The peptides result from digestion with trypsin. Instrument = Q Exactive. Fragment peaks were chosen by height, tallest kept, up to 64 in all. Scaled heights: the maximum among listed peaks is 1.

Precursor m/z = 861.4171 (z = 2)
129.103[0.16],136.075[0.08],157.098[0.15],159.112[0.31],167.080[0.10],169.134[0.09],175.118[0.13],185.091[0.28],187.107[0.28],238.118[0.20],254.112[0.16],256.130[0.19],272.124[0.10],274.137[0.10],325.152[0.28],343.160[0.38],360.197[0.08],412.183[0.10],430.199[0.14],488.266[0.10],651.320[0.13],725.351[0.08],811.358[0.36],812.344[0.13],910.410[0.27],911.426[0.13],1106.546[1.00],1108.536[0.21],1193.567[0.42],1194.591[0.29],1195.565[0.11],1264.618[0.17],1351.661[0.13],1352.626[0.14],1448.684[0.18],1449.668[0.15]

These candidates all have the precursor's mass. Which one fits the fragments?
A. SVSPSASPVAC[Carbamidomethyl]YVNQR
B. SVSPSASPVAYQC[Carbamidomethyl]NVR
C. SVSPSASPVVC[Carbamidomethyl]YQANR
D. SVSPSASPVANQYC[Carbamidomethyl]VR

C = SVSPSASPVVC[Carbamidomethyl]YQANR. How many b and y ions does each candidate match? 9 for A, 9 for B, 13 for C and 10 for D.

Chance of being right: 0.99
What each peak is: imm(Y) at 136.075, int SP-CO at 157.098, a2 at 159.112, int SP-H2O at 167.080, y1 at 175.118, int SP at 185.091, b2 at 187.107, int SPS-H2O at 254.112, b3-H2O at 256.130, int SPS at 272.124, b3 at 274.137, int SPSA at 343.160, y3 at 360.197, y4 at 488.266, y5 at 651.320, y6 at 811.358, y7 at 910.410, y9 at 1106.546, y10 at 1193.567, y11 at 1264.618, y12 at 1351.661, y13 at 1448.684